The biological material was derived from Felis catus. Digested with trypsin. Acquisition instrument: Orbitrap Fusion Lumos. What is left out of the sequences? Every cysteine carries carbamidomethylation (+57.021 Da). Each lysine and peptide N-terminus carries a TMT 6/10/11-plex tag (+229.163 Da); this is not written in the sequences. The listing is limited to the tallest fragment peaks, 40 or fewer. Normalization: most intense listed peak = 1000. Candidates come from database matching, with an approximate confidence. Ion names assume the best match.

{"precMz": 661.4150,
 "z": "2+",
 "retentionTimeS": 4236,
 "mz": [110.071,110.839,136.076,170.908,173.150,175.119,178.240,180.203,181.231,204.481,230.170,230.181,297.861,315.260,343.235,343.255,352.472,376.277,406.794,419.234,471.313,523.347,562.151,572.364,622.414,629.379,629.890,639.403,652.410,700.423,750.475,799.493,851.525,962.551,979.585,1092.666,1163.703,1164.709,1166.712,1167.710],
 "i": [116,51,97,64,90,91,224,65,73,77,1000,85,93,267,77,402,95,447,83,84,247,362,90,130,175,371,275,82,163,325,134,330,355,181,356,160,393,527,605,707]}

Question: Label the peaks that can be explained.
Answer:
| m/z | ion |
|---|---|
| 230.170 | cleaved tag |
| 315.260 | a1 |
| 343.255 | b1 |
| 376.277 | y1 |
| 471.313 | b2 |
| 523.347 | y2 |
| 572.364 | b3 |
| 622.414 | y3 |
| 652.410 | precursor-H2O++ |
| 700.423 | b4 |
| 750.475 | y4 |
| 799.493 | b5 |
| 851.525 | y5 |
| 962.551 | y6-NH3 |
| 979.585 | y6 |

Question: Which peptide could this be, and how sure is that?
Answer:
  LQTQVFK 0.99

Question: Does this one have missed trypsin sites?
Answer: None were missed.